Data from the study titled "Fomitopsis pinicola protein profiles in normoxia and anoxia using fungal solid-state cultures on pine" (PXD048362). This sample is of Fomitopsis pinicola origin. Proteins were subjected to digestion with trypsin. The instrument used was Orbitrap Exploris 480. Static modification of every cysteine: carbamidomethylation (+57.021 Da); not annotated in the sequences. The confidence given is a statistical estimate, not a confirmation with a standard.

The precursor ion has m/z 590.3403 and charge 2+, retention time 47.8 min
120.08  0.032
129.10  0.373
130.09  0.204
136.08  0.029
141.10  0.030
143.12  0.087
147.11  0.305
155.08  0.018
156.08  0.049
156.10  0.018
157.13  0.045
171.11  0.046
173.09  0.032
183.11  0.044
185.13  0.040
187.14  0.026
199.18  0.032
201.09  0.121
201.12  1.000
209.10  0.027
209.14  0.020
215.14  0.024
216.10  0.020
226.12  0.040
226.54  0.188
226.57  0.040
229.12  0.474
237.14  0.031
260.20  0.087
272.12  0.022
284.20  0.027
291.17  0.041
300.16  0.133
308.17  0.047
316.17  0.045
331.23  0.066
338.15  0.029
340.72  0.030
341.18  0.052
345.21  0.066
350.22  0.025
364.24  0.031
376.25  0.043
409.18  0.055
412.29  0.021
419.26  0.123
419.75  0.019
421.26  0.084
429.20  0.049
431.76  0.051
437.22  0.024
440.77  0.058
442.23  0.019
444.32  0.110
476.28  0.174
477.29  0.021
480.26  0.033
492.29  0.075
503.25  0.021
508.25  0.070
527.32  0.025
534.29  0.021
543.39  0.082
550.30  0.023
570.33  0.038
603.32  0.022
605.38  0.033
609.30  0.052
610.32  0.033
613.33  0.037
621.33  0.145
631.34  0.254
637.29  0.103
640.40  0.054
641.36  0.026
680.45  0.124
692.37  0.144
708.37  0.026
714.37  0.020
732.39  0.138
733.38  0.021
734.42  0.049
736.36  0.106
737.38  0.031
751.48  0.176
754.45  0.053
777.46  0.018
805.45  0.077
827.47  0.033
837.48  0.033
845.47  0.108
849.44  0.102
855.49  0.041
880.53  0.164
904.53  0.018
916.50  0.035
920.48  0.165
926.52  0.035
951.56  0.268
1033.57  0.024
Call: DLAEAHVLAIK (secure, 99%)
Molecular formula: C53H90N14O16
Precursor error: +0.1 ppm
Explained intensity: 64%
Cleavages seen: 9 of 10
Explained peaks:
129.10,y(1)-H2O+
130.09,y(1)-NH3+
147.11,y(1)+
157.13,LA-CO internal
173.09,AE-CO internal
185.13,LA internal
201.09,AE internal
201.12,a(2)+
209.10,AH internal
209.14,HV-CO internal
229.12,b(2)+
237.14,HV internal
260.20,y(2)+
272.12,AEA internal
284.20,VLA internal
300.16,b(3)+
308.17,AHV internal
331.23,y(3)+
338.15,EAH internal
340.72,y(6)++
350.22,HVL internal
376.25,y(7)++
409.18,AEAH internal
421.26,AHVL internal
429.20,b(4)+
431.76,y(8)-H2O++
437.22,EAHV internal
440.77,y(8)++
444.32,y(4)+
476.28,y(9)++
543.39,y(5)+
609.30,a(6)+
637.29,b(6)+
680.45,y(6)+
708.37,a(7)+
736.36,b(7)+
751.48,y(7)+
849.44,b(8)+
880.53,y(8)+
920.48,b(9)+
951.56,y(9)+
1033.57,b(10)+
Likely interfering peptide: GLKLDLNTALTPDKGSK, 3+, precursor 591.00. Ions: b(2)+ 171.11, y(3)+ 291.17, b(4)+ 412.29, b(5)+ 527.32, y(5)+ 534.29, y(6)+ 631.34, b(6)+ 640.40, y(7)+ 732.39, b(7)+ 754.45, y(8)+ 845.47, b(8)+ 855.49, y(9)+ 916.50